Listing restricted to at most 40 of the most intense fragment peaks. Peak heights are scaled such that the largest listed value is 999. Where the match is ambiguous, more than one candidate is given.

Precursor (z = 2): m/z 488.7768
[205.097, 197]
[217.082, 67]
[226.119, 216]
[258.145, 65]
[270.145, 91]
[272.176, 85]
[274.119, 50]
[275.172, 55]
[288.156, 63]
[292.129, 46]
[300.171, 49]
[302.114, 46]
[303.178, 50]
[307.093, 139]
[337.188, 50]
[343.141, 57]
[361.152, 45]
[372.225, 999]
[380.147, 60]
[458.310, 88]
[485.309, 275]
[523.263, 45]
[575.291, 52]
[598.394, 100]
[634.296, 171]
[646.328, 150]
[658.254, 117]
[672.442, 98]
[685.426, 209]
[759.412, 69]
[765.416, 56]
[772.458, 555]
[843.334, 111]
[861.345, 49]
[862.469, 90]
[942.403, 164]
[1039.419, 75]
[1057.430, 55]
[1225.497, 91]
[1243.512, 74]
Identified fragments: 372.225: y3, 772.458: y7, 485.309: y4, 226.119: int PQ, 685.426: y6, 205.097: b2, 598.394: y5, 270.145: int SSI-18, 258.145: y2-17, 288.156: int SSI, 275.172: y2, 274.119: b3-18, 292.129: b3, 361.152: b4-18
Top candidate: GFSSILPQK
Assignment confidence: 99%
Mods: none
Monoisotopic mass: 975.5389 Da
Mass error: +0.1 ppm
Cleavages seen: 6 of 8
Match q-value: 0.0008
Species: Saccharomyces cerevisiae
Residues the ladder does not order: G1-F2, Q8-K9

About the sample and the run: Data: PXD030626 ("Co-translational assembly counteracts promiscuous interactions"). Origin (species): Saccharomyces cerevisiae. Recorded for this sample: material: affinity pull-down eluate. Cleavage enzyme: trypsin. The data come from Orbitrap Fusion Lumos. Fragment peaks have been charge-reduced to 1+ wherever their charge could be determined.